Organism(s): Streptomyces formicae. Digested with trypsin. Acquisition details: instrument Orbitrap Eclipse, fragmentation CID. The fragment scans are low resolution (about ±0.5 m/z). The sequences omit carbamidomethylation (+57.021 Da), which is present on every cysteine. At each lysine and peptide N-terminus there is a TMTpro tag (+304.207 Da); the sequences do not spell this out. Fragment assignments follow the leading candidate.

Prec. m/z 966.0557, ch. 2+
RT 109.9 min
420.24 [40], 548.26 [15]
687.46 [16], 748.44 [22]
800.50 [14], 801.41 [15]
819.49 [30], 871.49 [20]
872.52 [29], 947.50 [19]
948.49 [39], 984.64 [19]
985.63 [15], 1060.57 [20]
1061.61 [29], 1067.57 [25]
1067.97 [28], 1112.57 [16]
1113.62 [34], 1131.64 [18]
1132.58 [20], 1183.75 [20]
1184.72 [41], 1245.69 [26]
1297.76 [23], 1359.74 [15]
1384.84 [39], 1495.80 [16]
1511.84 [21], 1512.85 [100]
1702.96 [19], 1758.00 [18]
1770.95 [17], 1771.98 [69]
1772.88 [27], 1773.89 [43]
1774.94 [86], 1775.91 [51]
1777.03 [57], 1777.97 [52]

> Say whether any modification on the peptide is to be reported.
No reportable modification.

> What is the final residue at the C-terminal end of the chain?
R (arginine).

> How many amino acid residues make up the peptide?
14 residues long.

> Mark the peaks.
687.46  y(5)
800.50  y(6)
871.49  y(7)
984.64  y(8)
1112.57  y(9)
1183.75  y(10)
1511.84  y(13)
420.24  b(1)
548.26  b(2)
748.44  b(4)
819.49  b(5)
947.50  b(6)
1060.57  b(7)
1131.64  b(8)
801.41  b(5)-18
1113.62  b(8)-18
985.63  y(8) iso1

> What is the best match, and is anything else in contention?
1) DQSLAQLALNWVLR (confidence 99%)

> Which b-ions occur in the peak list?
b1, b2, b4, b5, b6, b7 and b8.

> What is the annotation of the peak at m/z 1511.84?
m/z 1511.84 represents y(13), namely the last 13 residues (QSLAQLALNWVLR), charge 1+.

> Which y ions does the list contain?
y5, y6, y7, y8, y9, y10 and y13.